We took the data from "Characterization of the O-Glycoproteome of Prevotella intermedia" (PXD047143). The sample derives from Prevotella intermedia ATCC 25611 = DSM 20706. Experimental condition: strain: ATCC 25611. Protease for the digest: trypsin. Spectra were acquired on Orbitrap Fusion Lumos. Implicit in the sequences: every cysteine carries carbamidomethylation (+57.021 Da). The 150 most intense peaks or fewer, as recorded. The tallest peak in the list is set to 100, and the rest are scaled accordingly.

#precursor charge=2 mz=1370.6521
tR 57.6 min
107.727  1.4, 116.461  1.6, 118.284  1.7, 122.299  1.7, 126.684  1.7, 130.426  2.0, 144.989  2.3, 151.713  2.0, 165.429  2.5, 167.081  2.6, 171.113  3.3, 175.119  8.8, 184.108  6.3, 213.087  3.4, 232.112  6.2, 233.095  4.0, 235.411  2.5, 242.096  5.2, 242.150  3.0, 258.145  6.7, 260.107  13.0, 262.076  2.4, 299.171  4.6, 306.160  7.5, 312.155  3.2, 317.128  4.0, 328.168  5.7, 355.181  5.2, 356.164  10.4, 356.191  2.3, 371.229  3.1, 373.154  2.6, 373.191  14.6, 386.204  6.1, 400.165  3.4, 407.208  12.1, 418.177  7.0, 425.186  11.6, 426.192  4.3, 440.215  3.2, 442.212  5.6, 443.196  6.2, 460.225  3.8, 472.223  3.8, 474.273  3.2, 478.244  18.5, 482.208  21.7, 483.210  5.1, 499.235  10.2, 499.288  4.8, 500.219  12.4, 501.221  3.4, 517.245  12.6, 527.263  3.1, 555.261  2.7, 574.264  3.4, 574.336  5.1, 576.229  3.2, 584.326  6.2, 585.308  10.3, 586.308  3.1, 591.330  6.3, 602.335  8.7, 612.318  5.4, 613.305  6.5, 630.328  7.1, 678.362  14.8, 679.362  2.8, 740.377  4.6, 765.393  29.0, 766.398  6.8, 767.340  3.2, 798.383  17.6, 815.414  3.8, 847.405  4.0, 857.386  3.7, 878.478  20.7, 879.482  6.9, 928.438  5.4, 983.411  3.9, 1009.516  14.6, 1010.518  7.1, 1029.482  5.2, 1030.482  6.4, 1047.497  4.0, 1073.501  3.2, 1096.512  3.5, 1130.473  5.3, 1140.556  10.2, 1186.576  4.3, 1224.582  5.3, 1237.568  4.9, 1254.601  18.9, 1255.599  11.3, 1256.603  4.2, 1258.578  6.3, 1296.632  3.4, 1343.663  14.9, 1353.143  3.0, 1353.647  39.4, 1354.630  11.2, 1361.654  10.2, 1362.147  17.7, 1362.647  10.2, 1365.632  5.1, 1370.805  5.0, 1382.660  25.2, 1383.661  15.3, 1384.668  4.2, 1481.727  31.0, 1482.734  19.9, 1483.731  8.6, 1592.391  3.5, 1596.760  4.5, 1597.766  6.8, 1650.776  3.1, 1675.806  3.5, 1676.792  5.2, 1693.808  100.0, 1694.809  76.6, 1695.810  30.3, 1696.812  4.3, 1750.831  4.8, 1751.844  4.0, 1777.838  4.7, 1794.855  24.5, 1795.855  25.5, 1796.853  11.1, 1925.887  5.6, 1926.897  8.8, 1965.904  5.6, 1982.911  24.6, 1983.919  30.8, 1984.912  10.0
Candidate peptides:
1. QMLSGIQGMTPDVQNMMLSSIATMR | 0.50
2. QMLSGIQGMTPDVQNMMLSSLATMR | 0.50
I/L variants: identical fragment masses.
Explained peaks under the best match: [(171.113, "int. GI"), (175.119, "y(1)"), (213.087, "int. PD"), (232.112, "a(2)"), (233.095, "int. MT"), (242.096, "b(2)-H2O"), (242.150, "int. IQ"), (258.145, "int. LSG"), (260.107, "b(2)"), (299.171, "int. GIQ"), (306.160, "y(2)"), (312.155, "int. PDV"), (317.128, "int. QGM"), (355.181, "b(3)-H2O"), (356.164, "b(3)-NH3"), (356.191, "int. GIQG"), (371.229, "int. LSGI"), (373.191, "b(3)"), (386.204, "int. SGIQ"), (407.208, "y(3)"), (418.177, "int. QGMT"), (440.215, "int. PDVQ"), (442.212, "b(4)-H2O"), (443.196, "b(4)-NH3"), (460.225, "b(4)"), (478.244, "y(4)"), (499.235, "b(5)-H2O"), (500.219, "b(5)-NH3"), (501.221, "b(5)-NH3 iso1"), (517.245, "b(5)"), (591.330, "y(5)"), (602.335, "a(6)"), (612.318, "b(6)-H2O"), (613.305, "b(6)-NH3"), (630.328, "b(6)"), (678.362, "y(6)"), (679.362, "y(6) iso1"), (740.377, "b(7)-H2O"), (765.393, "y(7)"), (766.398, "y(7) iso1"), (798.383, "b(8)-NH3"), (815.414, "b(8)"), (847.405, "y(15)^2+"), (878.478, "y(8)"), (879.482, "y(8) iso1"), (928.438, "b(9)-H2O"), (1009.516, "y(9)"), (1010.518, "y(9) iso1"), (1029.482, "b(10)-H2O"), (1030.482, "b(10)-H2O iso1"), (1047.497, "b(10)"), (1140.556, "y(10)"), (1237.568, "y(11)-NH3"), (1254.601, "y(11)"), (1255.599, "y(11) iso1"), (1256.603, "y(11) iso2"), (1361.654, "precursor-H2O^2+"), (1362.147, "precursor-H2O^2+ iso1"), (1362.647, "precursor-H2O^2+ iso2"), (1365.632, "y(12)-NH3"), (1382.660, "y(12)"), (1383.661, "y(12) iso1"), (1384.668, "y(12) iso2"), (1481.727, "y(13)"), (1482.734, "y(13) iso1"), (1483.731, "y(13) iso2"), (1596.760, "y(14)"), (1597.766, "y(14) iso1"), (1675.806, "y(15)-H2O"), (1676.792, "y(15)-NH3"), (1693.808, "y(15)"), (1694.809, "y(15) iso1"), (1695.810, "y(15) iso2"), (1696.812, "y(15) iso3"), (1777.838, "y(16)-NH3"), (1794.855, "y(16)"), (1795.855, "y(16) iso1"), (1796.853, "y(16) iso2"), (1925.887, "y(17)"), (1926.897, "y(17) iso1"), (1965.904, "y(18)-NH3"), (1982.911, "y(18)"), (1983.919, "y(18) iso1"), (1984.912, "y(18) iso2")]